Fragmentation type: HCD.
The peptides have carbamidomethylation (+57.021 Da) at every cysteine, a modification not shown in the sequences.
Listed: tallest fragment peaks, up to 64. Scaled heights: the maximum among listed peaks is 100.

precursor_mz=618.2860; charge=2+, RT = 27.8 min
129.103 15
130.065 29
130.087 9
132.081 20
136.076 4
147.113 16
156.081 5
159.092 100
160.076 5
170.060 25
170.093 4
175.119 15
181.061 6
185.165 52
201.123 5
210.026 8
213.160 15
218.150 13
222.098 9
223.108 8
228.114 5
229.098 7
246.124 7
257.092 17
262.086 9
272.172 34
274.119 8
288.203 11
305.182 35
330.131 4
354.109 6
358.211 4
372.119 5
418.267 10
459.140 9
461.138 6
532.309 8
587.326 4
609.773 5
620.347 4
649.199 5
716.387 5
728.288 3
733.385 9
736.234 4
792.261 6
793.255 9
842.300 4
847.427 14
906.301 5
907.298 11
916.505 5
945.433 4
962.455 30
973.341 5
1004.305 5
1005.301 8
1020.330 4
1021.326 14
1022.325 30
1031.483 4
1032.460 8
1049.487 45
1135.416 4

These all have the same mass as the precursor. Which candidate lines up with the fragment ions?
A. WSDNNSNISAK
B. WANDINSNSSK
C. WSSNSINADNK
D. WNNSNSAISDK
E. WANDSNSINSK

Choice A (WSDNNSNISAK).

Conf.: firm
What each peak is: y1-H2O = 129.103; y1-NH3 = 130.087; y1 = 147.113; Imm-W = 159.092; y2-NH3 = 201.123; y2 = 218.150; a2 = 246.124; b2 = 274.119; y3 = 305.182; y4 = 418.267; y5 = 532.309; precursor-NH3++ = 609.773; y7 = 733.385; y8 = 847.427; y9-NH3 = 945.433; y9 = 962.455; y10-H2O = 1031.483; y10-NH3 = 1032.460; y10 = 1049.487